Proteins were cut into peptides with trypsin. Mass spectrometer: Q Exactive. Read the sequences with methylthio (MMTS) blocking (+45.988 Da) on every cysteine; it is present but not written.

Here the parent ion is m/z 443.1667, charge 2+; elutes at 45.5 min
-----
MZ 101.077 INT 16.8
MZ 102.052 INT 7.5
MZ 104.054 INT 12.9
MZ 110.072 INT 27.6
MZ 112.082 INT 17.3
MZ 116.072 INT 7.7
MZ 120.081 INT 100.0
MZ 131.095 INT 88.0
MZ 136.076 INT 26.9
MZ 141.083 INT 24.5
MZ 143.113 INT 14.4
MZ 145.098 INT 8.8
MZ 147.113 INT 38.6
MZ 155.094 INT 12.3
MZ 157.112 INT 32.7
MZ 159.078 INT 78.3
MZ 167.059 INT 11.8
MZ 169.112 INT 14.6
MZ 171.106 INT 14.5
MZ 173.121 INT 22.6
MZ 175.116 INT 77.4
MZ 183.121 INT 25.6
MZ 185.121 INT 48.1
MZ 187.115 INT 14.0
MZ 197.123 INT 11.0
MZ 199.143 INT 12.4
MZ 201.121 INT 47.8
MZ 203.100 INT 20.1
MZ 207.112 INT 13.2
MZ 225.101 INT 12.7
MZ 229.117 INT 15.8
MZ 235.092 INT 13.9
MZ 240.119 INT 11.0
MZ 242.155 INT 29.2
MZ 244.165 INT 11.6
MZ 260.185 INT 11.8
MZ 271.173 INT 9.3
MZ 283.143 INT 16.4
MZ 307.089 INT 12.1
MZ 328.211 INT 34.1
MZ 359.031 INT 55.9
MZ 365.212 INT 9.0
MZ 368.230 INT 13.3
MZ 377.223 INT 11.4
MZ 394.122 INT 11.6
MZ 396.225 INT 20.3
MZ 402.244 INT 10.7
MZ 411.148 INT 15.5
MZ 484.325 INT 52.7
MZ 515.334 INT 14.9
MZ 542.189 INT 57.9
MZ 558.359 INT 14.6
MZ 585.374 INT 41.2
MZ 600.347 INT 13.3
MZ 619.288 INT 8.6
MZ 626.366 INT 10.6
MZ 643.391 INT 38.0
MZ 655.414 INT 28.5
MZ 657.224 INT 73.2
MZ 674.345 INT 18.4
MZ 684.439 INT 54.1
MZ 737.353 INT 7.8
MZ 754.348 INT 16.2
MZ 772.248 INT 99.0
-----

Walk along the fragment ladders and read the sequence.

Precursor: m/z 443.1667; charge: 2+; neutral mass: 884.319 Da.

The y ladder begins at 19.018 (water plus a proton) and is read from the C-terminus:
y1 175.116: +156.098 = R
y3 411.148: +236.032 = a gap that could be C(+45.99) + S
y4 542.189: +131.041 = M
y5 657.224: +115.035 = D
y6 772.248: +115.024 = D
MH+ minus the last y ion: 113.08 = L/I

Combined: LDDM{236.032}R. These steps give only the mass of each gap. Leu and Ile weigh the same, so both are written L.

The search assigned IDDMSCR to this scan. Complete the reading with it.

The gap of 236.032 is SC[Methylthio], calculated 236.029.
The peptide's calculated mass is 884.319 Da.

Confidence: 99%
Peak labels: 104.05 [imm. M]; 175.12 [y1]; 201.12 [a2]; 229.12 [b2]; 307.09 [y2-NH3]; 394.12 [y3-NH3]; 411.15 [y3]; 542.19 [y4]; 657.22 [y5]; 772.25 [y6]